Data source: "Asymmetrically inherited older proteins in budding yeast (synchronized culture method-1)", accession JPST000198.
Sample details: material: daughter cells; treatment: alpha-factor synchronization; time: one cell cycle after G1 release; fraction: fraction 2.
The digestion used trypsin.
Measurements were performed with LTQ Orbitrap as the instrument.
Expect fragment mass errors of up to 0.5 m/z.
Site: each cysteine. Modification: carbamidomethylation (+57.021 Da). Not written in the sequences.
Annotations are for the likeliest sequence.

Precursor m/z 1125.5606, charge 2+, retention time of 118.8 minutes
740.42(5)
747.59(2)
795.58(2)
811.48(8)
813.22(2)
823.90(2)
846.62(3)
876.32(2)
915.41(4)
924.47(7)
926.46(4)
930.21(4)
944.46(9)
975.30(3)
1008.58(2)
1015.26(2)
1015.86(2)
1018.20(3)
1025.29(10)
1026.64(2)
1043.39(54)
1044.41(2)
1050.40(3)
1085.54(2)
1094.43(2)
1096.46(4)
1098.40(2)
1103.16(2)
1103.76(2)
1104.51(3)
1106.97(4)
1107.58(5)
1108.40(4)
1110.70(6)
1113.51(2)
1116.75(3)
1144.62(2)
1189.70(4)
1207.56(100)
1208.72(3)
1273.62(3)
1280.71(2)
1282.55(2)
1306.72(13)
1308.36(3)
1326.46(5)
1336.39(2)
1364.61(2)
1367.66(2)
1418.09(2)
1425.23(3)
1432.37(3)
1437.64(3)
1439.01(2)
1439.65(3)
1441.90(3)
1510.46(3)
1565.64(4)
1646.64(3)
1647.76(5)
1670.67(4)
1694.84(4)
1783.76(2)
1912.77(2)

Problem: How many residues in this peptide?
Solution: It contains 19 residues.

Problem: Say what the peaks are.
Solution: y5 at 740.42, y6 at 811.48, y7 at 924.47, y9 at 1110.70, y10 at 1207.56, y11 at 1306.72, y12 at 1437.64, y14 at 1694.84, b8 at 944.46, b9 at 1043.39, b13 at 1439.65, b15 at 1670.67, b16 at 1783.76, b17 at 1912.77, y10-H2O at 1189.70, b7-H2O at 795.58, b8-H2O at 926.46, y17^2+ or b9-H2O at 1025.29, precursor-H2O^2+ at 1116.75, b9 iso1 at 1044.41, y10 iso1 at 1208.72

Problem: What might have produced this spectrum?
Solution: EAELLEQMVPSVLACLEYR
Confidence: near certain
Runners-up: -

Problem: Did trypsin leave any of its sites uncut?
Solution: None were missed.

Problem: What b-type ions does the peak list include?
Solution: b8, b9, b13, b15, b16 and b17.